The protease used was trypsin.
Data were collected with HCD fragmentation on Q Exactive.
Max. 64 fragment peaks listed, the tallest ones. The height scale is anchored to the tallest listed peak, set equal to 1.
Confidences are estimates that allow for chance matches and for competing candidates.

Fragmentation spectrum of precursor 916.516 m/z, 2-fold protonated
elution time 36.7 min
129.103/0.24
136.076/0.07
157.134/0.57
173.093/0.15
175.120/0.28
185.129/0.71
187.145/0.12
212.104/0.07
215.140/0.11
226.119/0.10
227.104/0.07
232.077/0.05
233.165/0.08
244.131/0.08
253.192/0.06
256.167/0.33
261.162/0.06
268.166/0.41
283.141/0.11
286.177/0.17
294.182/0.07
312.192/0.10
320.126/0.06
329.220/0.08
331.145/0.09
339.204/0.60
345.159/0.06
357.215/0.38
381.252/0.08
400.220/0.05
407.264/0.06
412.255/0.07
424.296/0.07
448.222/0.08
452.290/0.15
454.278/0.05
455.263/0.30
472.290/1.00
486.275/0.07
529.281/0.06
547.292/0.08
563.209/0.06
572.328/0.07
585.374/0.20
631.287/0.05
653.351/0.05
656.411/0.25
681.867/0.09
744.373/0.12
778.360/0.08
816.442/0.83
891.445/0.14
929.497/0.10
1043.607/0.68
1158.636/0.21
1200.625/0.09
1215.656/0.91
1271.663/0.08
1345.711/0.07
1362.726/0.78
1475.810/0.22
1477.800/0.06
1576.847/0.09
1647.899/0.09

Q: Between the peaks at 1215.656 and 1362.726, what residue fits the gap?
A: Peak-to-peak difference 147.070; matches phenylalanine (F), residue mass 147.068.

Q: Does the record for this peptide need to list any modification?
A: Yes. The peptide carries the following: carbamidomethylation on C11.

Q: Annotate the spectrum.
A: 175.120 [y1] | 472.290 [y4] | 585.374 [y5] | 656.411 [y6] | 816.442 [y7] | 1043.607 [y9] | 1158.636 [y10] | 1215.656 [y11] | 1362.726 [y12] | 681.867 [y12^2] | 1475.810 [y13] | 1576.847 [y14] | 1647.899 [y15] | 185.129 [b2] | 256.167 [b3] | 357.215 [b4] | 454.278 [y4-18] | 455.263 [y4-17] | 339.204 [b4-18] | 452.290 [b5-18] | 157.134 [a2] | 329.220 [a4] | 173.093 [internal-AT] | 187.145 [internal-TL-28] | 215.140 [internal-TL] | 232.077 [internal-C[Carbamidomethyl]A] | 233.165 [internal-LF-28] | 244.131 [internal-DK] | 261.162 [internal-LF] | 268.166 [internal-IAT-18] | 286.177 [internal-IAT] | 320.126 [internal-FGD] | 331.145 [internal-VC[Carbamidomethyl]A] | 345.159 [internal-C[Carbamidomethyl]AI] | 400.220 [internal-GDKV] | 448.222 [internal-FGDK]

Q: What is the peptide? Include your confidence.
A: AIATLFGDKVC[Carbamidomethyl]AIPSLR
Est. probability: 0.99